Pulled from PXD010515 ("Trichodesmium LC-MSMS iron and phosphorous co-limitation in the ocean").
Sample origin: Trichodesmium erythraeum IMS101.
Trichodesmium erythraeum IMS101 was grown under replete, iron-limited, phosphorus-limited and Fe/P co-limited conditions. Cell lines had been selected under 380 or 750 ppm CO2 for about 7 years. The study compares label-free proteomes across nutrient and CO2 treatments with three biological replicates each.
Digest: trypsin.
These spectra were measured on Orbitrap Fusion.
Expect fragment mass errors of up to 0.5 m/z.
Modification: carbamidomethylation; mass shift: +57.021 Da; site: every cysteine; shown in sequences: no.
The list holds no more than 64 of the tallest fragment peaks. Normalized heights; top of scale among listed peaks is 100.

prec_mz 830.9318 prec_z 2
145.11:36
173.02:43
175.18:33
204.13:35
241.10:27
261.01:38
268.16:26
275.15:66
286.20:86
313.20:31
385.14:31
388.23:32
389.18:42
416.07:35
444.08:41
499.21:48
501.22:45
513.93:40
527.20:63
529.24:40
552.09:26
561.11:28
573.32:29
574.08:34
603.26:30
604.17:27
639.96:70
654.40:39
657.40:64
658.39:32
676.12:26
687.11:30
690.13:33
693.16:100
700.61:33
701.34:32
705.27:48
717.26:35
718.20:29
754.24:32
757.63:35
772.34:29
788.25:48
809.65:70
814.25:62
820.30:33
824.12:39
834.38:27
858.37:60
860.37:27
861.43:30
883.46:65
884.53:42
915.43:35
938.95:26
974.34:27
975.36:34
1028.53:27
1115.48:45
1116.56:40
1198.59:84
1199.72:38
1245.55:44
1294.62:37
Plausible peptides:
#1 TAIMEAQSGDGVLIAGK [confident, 99%]
Mods: none | Calculated mass: 1659.8502 Da | Share of listed intensity explained: 25% | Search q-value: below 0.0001 | Protein: UDP-N-acetylmuramoyl-L-alanyl-D-glutamate--2,6-diaminopimelate ligase (murE, Q10X66) | Position in protein: 459-475 | Neutral mass: 1659.849 Da
Matched peaks: 204.13 -> y2, 275.15 -> y3, 388.23 -> y4, 501.22 -> y5, 657.40 -> y7, 772.34 -> y8, 1115.48 -> y12, 173.02 -> b2, 286.20 -> b3, 268.16 -> b3-H2O, 145.11 -> a2, 389.18 -> a4, 861.43 -> a9, 658.39 -> y7+i, 1116.56 -> y12+i